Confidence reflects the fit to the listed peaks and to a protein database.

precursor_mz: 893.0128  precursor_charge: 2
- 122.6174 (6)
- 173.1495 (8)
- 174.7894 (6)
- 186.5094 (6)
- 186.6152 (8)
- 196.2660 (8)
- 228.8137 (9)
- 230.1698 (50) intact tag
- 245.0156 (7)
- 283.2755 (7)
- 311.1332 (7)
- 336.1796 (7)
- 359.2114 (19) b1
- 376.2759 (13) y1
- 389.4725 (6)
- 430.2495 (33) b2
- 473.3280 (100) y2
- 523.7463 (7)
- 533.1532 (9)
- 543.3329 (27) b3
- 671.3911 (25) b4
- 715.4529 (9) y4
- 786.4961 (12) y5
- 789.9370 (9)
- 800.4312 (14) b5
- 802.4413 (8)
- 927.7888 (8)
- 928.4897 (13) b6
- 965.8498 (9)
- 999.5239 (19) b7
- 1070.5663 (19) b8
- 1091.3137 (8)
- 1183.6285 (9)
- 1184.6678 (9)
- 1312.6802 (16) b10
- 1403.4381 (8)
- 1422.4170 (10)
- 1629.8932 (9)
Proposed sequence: [TMT6plex]-EALQEQAALEPK[TMT6plex] - 0.99
Modifications: a TMT 6/10/11-plex tag on the N-terminus and a TMT 6/10/11-plex tag on K12; Theoretical neutral mass: 1784.0086 Da; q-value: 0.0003; Protein match: CDK5 regulatory subunit associated protein 3 (CDK5RAP3, A0A5F9CRJ0); Residues: 459-470; Neutral mass: 1784.011 Da; Order not fixed by the main ion series: L9-E10

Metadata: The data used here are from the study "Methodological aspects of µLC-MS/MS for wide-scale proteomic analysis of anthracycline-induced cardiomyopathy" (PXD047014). The biological source of the sample is Oryctolagus cuniculus. Sample details: strain: New Zealand White; material: left ventricular myocardium; tmt channels: daunorubicin-treated and saline control, 3 animals each. Enzyme used for proteolysis: trypsin. The instrument in this experiment was Q Exactive; ions were fragmented by HCD.